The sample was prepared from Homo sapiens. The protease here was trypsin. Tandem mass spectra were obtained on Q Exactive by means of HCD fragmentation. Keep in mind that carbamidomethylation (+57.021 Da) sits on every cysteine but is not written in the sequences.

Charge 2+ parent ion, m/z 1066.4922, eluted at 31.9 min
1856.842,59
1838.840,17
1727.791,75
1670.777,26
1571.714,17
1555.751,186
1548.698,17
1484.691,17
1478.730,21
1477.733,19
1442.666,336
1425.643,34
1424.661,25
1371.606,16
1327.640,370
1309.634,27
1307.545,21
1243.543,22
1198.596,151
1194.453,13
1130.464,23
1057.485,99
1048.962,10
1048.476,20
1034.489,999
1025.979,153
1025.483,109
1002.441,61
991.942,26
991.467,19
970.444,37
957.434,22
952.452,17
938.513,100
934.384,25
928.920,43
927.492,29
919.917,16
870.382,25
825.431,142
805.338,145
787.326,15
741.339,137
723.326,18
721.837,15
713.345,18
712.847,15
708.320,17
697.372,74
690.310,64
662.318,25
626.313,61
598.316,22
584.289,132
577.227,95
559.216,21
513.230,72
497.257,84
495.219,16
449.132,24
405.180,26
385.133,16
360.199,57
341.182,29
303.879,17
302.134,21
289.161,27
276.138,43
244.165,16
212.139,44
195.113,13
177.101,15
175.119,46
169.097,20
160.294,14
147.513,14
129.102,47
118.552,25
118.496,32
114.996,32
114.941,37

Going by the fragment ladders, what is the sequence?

The precursor, m/z 1066.4922 with charge state 2+, has neutral mass 2130.970 Da.

Reading from the C-terminal end, the y series starts at water plus a proton (19.018):
y1 175.119: +156.101 = R
y2 289.161: +114.042 = N
y3 360.199: +71.038 = A
y4 497.257: +137.058 = H
y5 584.289: +87.032 = S
y6 697.372: +113.083 = L/I
y7 825.431: +128.059 = Q
y8 938.513: +113.082 = L/I
y10 1198.596: +260.083 = a gap consistent with E + M
y11 1327.640: +129.044 = E
y12 1442.666: +115.026 = possibly D
y13 1555.751: +113.085 = L/I
y14 1670.777: +115.026 = D
y15 1727.791: +57.014 = G
y16 1856.842: +129.051 = E
End of the y ladder to MH+: 275.14 = a gap consistent with F + Q, or K + M(+15.99)

The b series is read from the N-terminus and starts from a proton (1.007):
b2 276.138: +275.131 = a gap consistent with F + Q, or K + M(+15.99)
b3 405.180: +129.042 = E
b5 577.227: +172.047 = a gap consistent with D + G
b6 690.310: +113.083 = L/I
b7 805.338: +115.028 = possibly D
b8 934.384: +129.046 = E
b10 1194.453: +260.069 = a gap consistent with E + M
b11 1307.545: +113.092 = L/I
b13 1548.698: +241.153 = a gap consistent with L/I + Q

The steps fix <275.131>EGDL<115.028>E<260.069>LQLSHANR, where a mass stands for residues that they leave open. Read L as L or I.

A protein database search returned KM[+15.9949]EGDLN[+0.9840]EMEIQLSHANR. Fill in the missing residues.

KM[+15.9949] accounts for the 275.131 gap (calc. 275.130).
N[+0.9840] accounts for the 115.028 gap (calc. 115.027).
ME accounts for the 260.069 gap (calc. 260.083).
Total: 2130.967 Da calculated, 2130.970 Da from the precursor.

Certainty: 0.99
Marked peaks:
1034.489	parent-CH4SO²⁺
1327.640	y11
1442.666	y12
1555.751	y13
1198.596	y10
805.338	b7
825.431	y7
741.339	b7-CH4SO
584.289	y5
938.513	y8
1057.485	parent-H2O²⁺
577.227	b5
497.257	y4
1727.791	y15
697.372	y6
513.230	b5-CH4SO
690.310	b6
626.313	b6-CH4SO
1002.441	y17²⁺
1856.842	y16
360.199	y3
175.119	y1
212.139	b2-CH4SO
276.138	b2
928.920	y16²⁺
970.444	y17-CH4SO²⁺
1425.643	y12-NH3
341.182	b3-CH4SO
289.161	y2
1309.634	y11-H2O
405.180	b3
1670.777	y14
1424.661	y12-H2O
934.384	b8
662.318	a6
870.382	b8-CH4SO
449.132	internal M[+15.9949]EGD
1130.464	b10-CH4SO
1243.543	b11-CH4SO
1307.545	b11
559.216	b5-H2O
1548.698	b13
1484.691	b13-CH4SO
1571.714	b14-CH4SO
1838.840	y16-H2O
1371.606	b12-CH4SO
919.917	y16-H2O²⁺
721.837	y12²⁺
787.326	b7-H2O
1194.453	b10